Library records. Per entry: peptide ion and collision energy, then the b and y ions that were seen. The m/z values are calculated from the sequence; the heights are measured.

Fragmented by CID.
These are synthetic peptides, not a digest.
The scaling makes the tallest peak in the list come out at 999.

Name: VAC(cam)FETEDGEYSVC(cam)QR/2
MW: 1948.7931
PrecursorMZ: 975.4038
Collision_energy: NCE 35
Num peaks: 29
303.178 40 y2
331.143 40 b3
463.208 959 y3
478.212 30 b4
562.277 320 y4
607.254 90 b5
649.309 999 y5
708.302 70 b6
810.336 40 y13²⁺
812.372 889 y6
837.345 180 b7
890.351 440 y14²⁺
925.870 30 y15²⁺
941.415 130 y7
952.372 380 b8
998.436 599 y8
1009.393 50 b9
1113.463 599 y9
1138.436 470 b10
1242.505 340 y10
1301.499 440 b11
1343.553 470 y11
1388.531 180 b12
1472.596 170 y12
1487.599 340 b13
1619.664 120 y13
1647.630 70 b14
1775.689 50 b15
1779.695 10 y14

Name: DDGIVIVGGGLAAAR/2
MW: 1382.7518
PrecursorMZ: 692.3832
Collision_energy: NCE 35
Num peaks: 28
231.061 20 b2
246.156 50 y2
288.083 90 b3
317.193 150 y3
388.230 150 y4
401.167 210 b4
442.769 20 y10²⁺
492.303 30 y11²⁺
500.235 250 b5
501.314 110 y5
548.846 10 y12²⁺
558.336 170 y6
577.356 20 y13²⁺
613.319 360 b6
615.357 380 y7
634.870 30 y14²⁺
672.379 999 y8
712.388 340 b7
769.409 240 b8
771.447 609 y9
826.430 110 b9
883.452 60 b10
884.531 579 y10
983.600 569 y11
996.536 140 b11
1067.573 200 b12
1138.610 110 b13
1209.647 60 b14

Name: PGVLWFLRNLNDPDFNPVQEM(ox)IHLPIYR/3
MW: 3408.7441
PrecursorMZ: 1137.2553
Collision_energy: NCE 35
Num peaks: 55
338.182 12 y2
529.794 12 y8²⁺
548.319 383 y4
553.313 12 b5
594.316 23 y9²⁺
655.872 35 b11²⁺
661.403 139 y5
700.382 35 b6
713.385 46 b12²⁺
756.406 139 y12²⁺
761.912 23 b13²⁺
798.462 209 y6
813.466 58 b7
819.425 58 b14²⁺
886.961 139 y14²⁺
892.960 46 b15²⁺
911.546 93 y7
944.475 23 y15²⁺
949.981 70 b16²⁺
969.567 46 b8
993.001 999 y16²⁺
998.507 35 b17²⁺
1048.042 81 b18²⁺
1050.515 58 y17²⁺
1058.582 81 y8
1083.610 105 b9
1107.536 105 y18²⁺
1112.071 93 b19²⁺
1164.078 23 y19²⁺
1176.592 35 b20²⁺
1187.624 116 y9
1196.694 70 b10
1221.099 12 y20²⁺
1250.110 46 b21²⁺
1299.150 58 y21²⁺
1306.652 70 b22²⁺
1310.737 93 b11
1315.683 116 y10
1355.692 35 y22²⁺
1375.181 128 b23²⁺
1414.751 46 y11
1425.764 848 b12
1429.226 70 y23²⁺
1431.723 360 b24²⁺
1511.804 116 y12
1522.266 35 y24²⁺
1522.817 35 b13
1536.792 46 b26²⁺
1578.808 23 y25²⁺
1618.323 58 b27²⁺
1625.847 35 y13
1637.844 128 b14
1784.912 35 b15
1898.955 93 b16
1984.995 23 y16

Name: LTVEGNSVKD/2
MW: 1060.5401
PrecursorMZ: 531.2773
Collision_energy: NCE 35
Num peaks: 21
215.139 240 b2
262.140 230 y2
310.156 20 y6²⁺
314.207 40 b3
361.208 70 y3
374.677 20 y7²⁺
424.211 390 y8²⁺
443.250 180 b4
448.240 110 y4
464.759 320 b9²⁺
474.735 250 y9²⁺
500.271 120 b5
562.283 40 y5
614.314 60 b6
619.305 509 y6
701.346 50 b7
748.347 569 y7
800.415 170 b8
847.416 999 y8
928.510 60 b9
948.463 120 y9

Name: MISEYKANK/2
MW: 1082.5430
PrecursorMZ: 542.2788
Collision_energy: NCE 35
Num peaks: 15
245.132 170 b2
261.156 20 y2
332.193 90 y3
412.205 10 b7²⁺
420.217 430 y7²⁺
460.288 50 y4
461.206 30 b4
476.759 110 y8²⁺
623.351 170 y5
624.270 60 b5
752.394 100 y6
823.402 50 b7
839.426 999 y7
937.445 50 b8
952.510 60 y8

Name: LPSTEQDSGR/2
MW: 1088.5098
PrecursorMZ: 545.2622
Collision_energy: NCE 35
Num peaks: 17
211.144 40 b2
232.140 10 y2
298.176 20 b3
319.172 190 y3
396.678 10 y7²⁺
399.224 10 b4
434.199 60 y4
440.194 30 y8²⁺
488.720 999 y9²⁺
528.266 40 b5
562.258 130 y5
656.325 20 b6
691.301 110 y6
771.352 120 b7
792.348 120 y7
879.380 280 y8
976.433 50 y9

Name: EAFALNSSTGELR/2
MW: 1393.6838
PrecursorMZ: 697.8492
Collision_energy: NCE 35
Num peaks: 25
288.203 100 y2
331.677 40 y6²⁺
348.155 70 b3
417.246 50 y3
419.193 90 b4
474.267 190 y4
488.757 30 y9²⁺
524.275 30 y10²⁺
532.277 190 b5
575.315 180 y5
597.809 330 y11²⁺
633.328 10 y12²⁺
646.320 90 b6
662.347 310 y6
733.352 60 b7
749.379 460 y7
820.384 30 b8
863.422 999 y8
921.431 30 b9
976.506 460 y9
978.453 20 b10
1047.543 240 y10
1107.495 70 b11
1194.611 30 y11
1220.579 40 b12

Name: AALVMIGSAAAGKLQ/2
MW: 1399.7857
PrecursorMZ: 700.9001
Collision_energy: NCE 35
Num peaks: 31
256.166 30 b3
260.160 270 y2
355.234 60 b4
373.214 10 y8²⁺
388.255 160 y3
445.277 360 y4
458.267 20 y10²⁺
486.274 90 b5
516.314 320 y5
523.787 10 y11²⁺
571.324 310 b13²⁺
573.321 30 y12²⁺
587.351 380 y6
599.359 250 b6
627.866 320 b14²⁺
629.863 120 y13²⁺
656.380 250 b7
658.388 110 y7
665.382 60 y14²⁺
743.412 70 b8
745.420 120 y8
802.442 290 y9
814.449 190 b9
885.486 340 b10
915.526 110 y10
956.523 440 b11
1013.545 220 b12
1046.566 90 y11
1141.640 689 b13
1145.635 20 y12
1254.724 999 b14

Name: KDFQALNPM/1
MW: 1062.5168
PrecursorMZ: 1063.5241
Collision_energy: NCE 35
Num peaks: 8
391.198 30 b3
519.256 30 b4
590.293 80 b5
673.334 20 y6
703.377 619 b6
817.420 999 b7
820.402 30 y7
914.473 130 b8

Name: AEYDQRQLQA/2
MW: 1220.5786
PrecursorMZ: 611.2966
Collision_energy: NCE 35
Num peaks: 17
201.087 80 b2
218.114 110 y2
331.198 30 y3
364.150 40 b3
446.201 10 b7²⁺
459.256 60 y4
479.177 60 b4
502.743 190 b8²⁺
511.257 350 y8²⁺
566.773 999 b9²⁺
575.778 40 y9²⁺
743.416 80 y6
763.337 60 b6
858.443 90 y7
891.396 90 b7
1004.480 380 b8
1021.506 60 y8